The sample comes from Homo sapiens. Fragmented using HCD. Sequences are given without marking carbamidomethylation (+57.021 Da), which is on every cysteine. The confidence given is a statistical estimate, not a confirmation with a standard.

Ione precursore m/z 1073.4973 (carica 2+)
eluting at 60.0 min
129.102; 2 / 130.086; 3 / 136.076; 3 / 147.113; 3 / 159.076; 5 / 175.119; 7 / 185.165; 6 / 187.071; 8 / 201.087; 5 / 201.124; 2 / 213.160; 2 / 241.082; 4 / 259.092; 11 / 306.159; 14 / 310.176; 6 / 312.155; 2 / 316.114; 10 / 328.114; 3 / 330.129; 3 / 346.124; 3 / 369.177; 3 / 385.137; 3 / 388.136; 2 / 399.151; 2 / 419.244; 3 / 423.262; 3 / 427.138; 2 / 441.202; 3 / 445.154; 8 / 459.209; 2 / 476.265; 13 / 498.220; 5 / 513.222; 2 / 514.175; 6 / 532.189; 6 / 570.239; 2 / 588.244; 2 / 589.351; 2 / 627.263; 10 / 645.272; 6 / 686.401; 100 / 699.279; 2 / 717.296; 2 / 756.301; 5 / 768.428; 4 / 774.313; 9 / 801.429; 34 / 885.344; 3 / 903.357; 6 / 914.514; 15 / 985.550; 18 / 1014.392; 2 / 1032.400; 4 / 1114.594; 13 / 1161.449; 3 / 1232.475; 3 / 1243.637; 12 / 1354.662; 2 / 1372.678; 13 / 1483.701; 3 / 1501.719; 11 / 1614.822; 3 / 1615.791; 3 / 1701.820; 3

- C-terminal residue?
  Arginine, symbol R.

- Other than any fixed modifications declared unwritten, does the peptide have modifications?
  None to report.

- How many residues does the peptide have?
  Its length is 19 residues.

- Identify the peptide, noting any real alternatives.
  DAEESLEEEEALDPLGIMR, 99%

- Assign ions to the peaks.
  159.076 a2
175.119 y1
187.071 b2
201.087 int. AE
201.124 int. SL
241.082 int. EE-H2O
259.092 int. EE
306.159 y2
316.114 b3
328.114 int. EES-H2O
330.129 int. AEE
346.124 int. EES
388.136 int. EEE
419.244 y3
445.154 b4
459.209 int. EESL
476.265 y4
514.175 b5-H2O
532.189 b5
589.351 y5
627.263 b6-H2O
645.272 b6
686.401 y6
756.301 b7-H2O
774.313 b7
801.429 y7
885.344 b8-H2O
903.357 b8
914.514 y8
985.550 y9
1014.392 b9-H2O
1032.400 b9
1114.594 y10
1161.449 b10
1232.475 b11
1243.637 y11
1354.662 y12-H2O
1372.678 y12
1483.701 y13-H2O
1501.719 y13

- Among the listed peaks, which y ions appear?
  y1, y2, y3, y4, y5, y6, y7, y8, y9, y10, y11, y12 and y13.

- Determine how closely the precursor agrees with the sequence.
  We calculate m/z 1073.4964, so the error is +0.8 ppm.